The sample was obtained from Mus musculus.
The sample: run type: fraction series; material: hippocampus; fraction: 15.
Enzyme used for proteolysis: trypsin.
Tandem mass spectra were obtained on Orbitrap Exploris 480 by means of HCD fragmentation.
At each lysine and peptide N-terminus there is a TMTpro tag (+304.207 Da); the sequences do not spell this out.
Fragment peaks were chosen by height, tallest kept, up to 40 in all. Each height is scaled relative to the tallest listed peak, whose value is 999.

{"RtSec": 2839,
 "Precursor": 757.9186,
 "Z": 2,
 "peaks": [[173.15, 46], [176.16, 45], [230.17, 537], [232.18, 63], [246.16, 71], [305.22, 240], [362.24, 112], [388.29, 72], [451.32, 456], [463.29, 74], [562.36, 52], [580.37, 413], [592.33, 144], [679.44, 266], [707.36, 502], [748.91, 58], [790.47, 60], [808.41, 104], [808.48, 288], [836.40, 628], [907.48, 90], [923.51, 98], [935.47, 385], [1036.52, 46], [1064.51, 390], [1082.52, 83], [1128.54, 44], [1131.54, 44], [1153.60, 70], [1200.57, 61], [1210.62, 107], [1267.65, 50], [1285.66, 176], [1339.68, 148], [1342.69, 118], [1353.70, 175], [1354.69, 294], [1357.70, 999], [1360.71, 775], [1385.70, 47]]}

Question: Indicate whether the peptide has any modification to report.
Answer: No, there is none to report.

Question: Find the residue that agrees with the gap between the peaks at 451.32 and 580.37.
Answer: Measured gap 129.05 versus residue mass 129.04: a match to glutamate (E).

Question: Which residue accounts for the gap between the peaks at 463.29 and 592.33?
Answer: Spacing 129.04 -> glutamate (E), residue mass 129.04.

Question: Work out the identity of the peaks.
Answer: 451.32 y1 +K, 580.37 y2 +E, 679.44 y3 +V, 808.48 y4 +E, 923.51 y5 +D, 1153.60 y7 +TE, 362.24 b1 +G, 463.29 b2 +T, 592.33 b3 +E, 707.36 b4 +D, 836.40 b5 +E, 935.47 b6 +V, 1064.51 b7 +E, 562.36 y2-H2O, 790.47 y4-H2O, 808.41 a5, 907.48 a6, 1036.52 a7, 748.91 precursor-H2O^2, 305.22 intact tag

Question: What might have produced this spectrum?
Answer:
- GTEDEVEK	0.99